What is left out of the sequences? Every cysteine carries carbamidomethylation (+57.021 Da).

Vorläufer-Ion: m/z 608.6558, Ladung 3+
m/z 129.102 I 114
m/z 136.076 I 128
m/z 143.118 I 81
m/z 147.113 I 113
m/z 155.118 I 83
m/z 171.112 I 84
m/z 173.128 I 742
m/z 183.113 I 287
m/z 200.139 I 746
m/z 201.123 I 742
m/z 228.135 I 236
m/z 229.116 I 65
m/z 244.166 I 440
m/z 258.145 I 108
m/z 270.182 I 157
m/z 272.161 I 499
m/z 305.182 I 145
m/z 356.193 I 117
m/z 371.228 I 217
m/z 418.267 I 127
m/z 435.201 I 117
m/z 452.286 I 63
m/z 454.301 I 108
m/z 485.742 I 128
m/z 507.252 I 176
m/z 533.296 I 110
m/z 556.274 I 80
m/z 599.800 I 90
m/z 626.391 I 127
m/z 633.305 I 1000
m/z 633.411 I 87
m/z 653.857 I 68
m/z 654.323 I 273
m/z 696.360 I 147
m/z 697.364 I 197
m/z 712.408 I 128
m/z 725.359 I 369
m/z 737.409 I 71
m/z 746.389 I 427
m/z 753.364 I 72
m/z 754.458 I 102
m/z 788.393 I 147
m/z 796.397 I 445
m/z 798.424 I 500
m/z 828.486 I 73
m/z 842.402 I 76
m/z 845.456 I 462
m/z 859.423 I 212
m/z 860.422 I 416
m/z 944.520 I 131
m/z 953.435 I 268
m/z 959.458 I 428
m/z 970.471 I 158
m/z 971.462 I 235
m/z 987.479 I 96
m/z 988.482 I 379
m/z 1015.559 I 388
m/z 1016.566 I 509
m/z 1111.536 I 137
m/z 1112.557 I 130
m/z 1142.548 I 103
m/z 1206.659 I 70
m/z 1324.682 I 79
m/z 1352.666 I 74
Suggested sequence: EVGDVDRAEVQATPLPK
Match confidence: 99%
Runners-up: none close
Formula: C78H130N22O28
Monoisotopic mass: 1822.9425 Da
Precursor error: +1.7 ppm
Backbone bonds with an ion: 9 of 16
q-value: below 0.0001
Protein: Zinc finger PHD-type domain-containing protein (TGME49_271740, S8F4U4)
Protein's organism: Toxoplasma gondii
Identified fragments:
mz,ion
147.11,y1+
244.17,y2+
454.30,y4+
626.39,y6+
754.46,y7+
712.41,y13++
798.42,y15++
229.12,b2+
842.40,b8+
971.46,b9+
599.80,b11++
129.10,y1-H2O+
305.18,y6-NH3++
737.41,y7-NH3+
653.86,y12-H2O++
753.36,b7-H2O+
953.44,b9-H2O+
1352.67,b13-H2O+
725.36,b14-H2O++
201.12,a2+
258.15,a3+
Likely interfering peptide: TVAVVLPTCQK, charge 2, m/z 608.34; its peaks: b3+ 272.16, b4+ 371.23, y3+ 435.20, y5+ 633.31, y6+ 746.39, y7+ 845.46, y8+ 944.52, y9+ 1015.56

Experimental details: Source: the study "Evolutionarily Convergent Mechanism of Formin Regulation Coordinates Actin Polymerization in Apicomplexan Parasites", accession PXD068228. Source species: Toxoplasma gondii ME49. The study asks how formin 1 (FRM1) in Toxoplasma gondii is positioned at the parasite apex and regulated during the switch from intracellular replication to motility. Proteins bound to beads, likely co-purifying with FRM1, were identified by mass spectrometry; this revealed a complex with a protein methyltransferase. The protein sample was treated with trypsin for digestion. Instrument used: Orbitrap Eclipse.